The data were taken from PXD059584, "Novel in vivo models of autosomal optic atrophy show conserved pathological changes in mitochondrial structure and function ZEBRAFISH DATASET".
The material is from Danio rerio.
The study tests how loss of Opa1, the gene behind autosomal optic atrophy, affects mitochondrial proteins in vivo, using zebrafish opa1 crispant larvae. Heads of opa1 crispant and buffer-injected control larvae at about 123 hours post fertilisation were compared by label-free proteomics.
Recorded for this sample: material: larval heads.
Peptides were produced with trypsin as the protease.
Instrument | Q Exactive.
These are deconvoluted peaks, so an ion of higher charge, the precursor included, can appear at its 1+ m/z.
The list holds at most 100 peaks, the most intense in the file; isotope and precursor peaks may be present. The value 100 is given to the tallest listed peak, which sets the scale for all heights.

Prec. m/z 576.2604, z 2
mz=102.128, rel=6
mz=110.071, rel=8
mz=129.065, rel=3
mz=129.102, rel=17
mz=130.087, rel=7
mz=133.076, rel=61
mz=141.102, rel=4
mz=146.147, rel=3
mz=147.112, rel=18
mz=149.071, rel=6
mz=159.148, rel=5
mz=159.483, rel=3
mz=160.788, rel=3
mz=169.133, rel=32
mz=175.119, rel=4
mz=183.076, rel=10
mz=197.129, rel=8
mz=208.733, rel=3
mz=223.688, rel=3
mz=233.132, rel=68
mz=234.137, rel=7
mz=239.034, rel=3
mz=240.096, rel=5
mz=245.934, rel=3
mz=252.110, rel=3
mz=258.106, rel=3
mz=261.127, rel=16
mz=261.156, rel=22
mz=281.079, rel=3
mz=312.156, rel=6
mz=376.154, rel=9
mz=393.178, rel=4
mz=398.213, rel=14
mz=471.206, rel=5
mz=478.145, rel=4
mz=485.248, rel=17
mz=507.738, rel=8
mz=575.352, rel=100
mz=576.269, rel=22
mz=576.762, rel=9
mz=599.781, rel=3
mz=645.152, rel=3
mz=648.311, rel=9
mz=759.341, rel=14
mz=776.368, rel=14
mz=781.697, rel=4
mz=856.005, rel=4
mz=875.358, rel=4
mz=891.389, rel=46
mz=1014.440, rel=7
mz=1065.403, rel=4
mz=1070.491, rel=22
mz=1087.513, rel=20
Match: M[+15.9949]LDQYSHNK
ID confidence: near certain
Molecular formula: C48H74N14O17S; Theoretical neutral mass: 1150.5077 Da; Precursor mass error: -1.3 ppm; Organism: Danio rerio
Identified fragments:
  110.071 imm(H)
  129.102 y1-H2O
  130.087 y1-NH3
  147.112 y1
  197.129 b2-CH4SO
  233.132 a2
  234.137 a2 M+1
  252.110 int HN
  261.127 b2
  261.156 y2
  312.156 b3-CH4SO
  376.154 b3
  398.213 y3
  485.248 y4
  648.311 y5
  759.341 y6-NH3
  776.368 y6
  891.389 y7